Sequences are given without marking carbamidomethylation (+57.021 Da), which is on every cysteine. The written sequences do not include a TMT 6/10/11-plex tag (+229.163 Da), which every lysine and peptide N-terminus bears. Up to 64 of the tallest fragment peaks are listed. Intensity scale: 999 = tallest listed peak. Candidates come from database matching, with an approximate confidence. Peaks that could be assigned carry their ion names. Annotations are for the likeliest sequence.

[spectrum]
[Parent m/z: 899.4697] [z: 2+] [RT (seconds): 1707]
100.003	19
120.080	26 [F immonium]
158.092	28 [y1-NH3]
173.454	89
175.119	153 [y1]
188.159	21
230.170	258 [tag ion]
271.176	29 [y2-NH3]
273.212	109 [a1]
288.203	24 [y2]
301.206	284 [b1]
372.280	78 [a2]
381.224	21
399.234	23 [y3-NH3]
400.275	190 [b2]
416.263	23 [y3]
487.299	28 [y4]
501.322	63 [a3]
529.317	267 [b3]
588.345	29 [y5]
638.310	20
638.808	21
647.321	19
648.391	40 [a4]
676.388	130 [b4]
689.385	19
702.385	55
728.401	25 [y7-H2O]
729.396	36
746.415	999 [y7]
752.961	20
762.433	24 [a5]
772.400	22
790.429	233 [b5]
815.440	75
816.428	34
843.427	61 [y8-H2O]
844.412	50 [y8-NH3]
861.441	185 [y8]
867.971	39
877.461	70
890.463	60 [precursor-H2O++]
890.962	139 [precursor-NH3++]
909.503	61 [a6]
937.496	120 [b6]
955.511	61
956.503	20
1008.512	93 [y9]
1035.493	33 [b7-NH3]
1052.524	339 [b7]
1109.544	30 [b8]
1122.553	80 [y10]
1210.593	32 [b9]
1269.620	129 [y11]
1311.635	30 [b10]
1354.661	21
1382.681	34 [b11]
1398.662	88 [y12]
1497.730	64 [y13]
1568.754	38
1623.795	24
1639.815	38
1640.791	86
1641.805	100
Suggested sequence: AVEFNFN[Deamidated]GTTAQLR - 99%
Molecular formula: C77[13C]4H125N20[15N]O25
Calculated monoisotopic mass: 1796.9260 Da
Explained intensity: 83%
Bonds covered: 13 of 13
Protein: Aconitate hydratase 1 (ACO1, Q42560)
Taxon: Arabidopsis thaliana
Stretches of unproven order: none

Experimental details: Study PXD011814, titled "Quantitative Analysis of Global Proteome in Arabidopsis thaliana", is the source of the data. The sample analysed here came from Arabidopsis thaliana. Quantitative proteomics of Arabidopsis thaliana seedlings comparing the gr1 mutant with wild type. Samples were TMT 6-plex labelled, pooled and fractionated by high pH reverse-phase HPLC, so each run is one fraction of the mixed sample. Experimental condition: material: seedling. Digestion: trypsin. Run on Q Exactive, fragmented with HCD.